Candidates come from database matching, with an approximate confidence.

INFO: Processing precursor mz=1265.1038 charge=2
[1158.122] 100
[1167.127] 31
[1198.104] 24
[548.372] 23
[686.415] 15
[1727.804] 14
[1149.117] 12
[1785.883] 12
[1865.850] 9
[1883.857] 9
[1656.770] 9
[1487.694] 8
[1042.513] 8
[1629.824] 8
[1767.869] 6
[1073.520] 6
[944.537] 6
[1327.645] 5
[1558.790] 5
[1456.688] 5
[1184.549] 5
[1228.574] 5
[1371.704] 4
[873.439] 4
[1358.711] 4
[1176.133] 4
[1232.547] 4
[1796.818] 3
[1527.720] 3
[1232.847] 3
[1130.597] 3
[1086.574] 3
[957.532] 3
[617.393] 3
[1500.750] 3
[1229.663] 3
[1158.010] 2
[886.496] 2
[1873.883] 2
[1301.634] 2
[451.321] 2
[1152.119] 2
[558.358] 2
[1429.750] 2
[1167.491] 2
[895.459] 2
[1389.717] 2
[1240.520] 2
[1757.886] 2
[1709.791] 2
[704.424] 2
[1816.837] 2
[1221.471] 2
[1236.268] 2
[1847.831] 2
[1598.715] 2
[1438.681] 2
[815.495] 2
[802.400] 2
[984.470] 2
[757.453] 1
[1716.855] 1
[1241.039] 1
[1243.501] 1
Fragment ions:
- y1+, 451.321
- y2+, 548.372
- b3-H3PO4+, 558.358
- y3-H3PO4+, 617.393
- y4-H3PO4+, 704.424
- y4+, 802.400
- b6-H3PO4+, 815.495
- y5+, 873.439
- b6-H2O+, 895.459
- b7-H3PO4+, 944.537
- y6-H2O+, 984.470
- b7+, 1042.513
- y7+, 1073.520
- b9-H3PO4+, 1130.597
- y8-H2O+, 1184.549
- b9+, 1228.574
- b10-H3PO4+, 1229.663
- y9+, 1301.634
- b10+, 1327.645
- b11-H3PO4+, 1358.711
- y11-H3PO4+, 1389.717
- b12-H3PO4+, 1429.750
- b11-H2O+, 1438.681
- b11+, 1456.688
- y11+, 1487.694
- b12+, 1527.720
- b13-H3PO4+, 1558.790
- y12-H2O+, 1598.715
- b14-H3PO4+, 1629.824
- b13+, 1656.770
- b14-H2O+, 1709.791
- b15-H3PO4+, 1716.855
- b14+, 1727.804
- b15-H2O+, 1796.818
- y14+, 1816.837
- y15+, 1873.883
- b16-H3PO4+, 1883.857
First choice: (tmtpro)-AS(ph)LGSLEGEVEAEASS(ph)PK(tmtpro)
Conf.: strong
Other possibilities: (tmtpro)-ASLGS(ph)LEGEVEAEASS(ph)PK(tmtpro) - very weak
The fragments leave the site open.
PTMs: a TMTpro tag on the N-terminus, phosphorylation on S2, phosphorylation on S16 and a TMTpro tag on K18 | Precursor error: -0.6 ppm | Intensity explained: 40% | Backbone bonds with an ion: 11 of 17 | Source protein: AHNAK nucleoprotein (Ahnak, E9Q616) | Position in protein: 5521-5538 | Protein's organism: Mus musculus | Observed mass: 2528.193 Da

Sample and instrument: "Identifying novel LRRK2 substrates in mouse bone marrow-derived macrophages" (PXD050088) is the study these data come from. Sample species: Mus musculus. Sample conditions: material: bone marrow-derived macrophages. Protease used: trypsin. Run on Orbitrap Eclipse, fragmented with CID.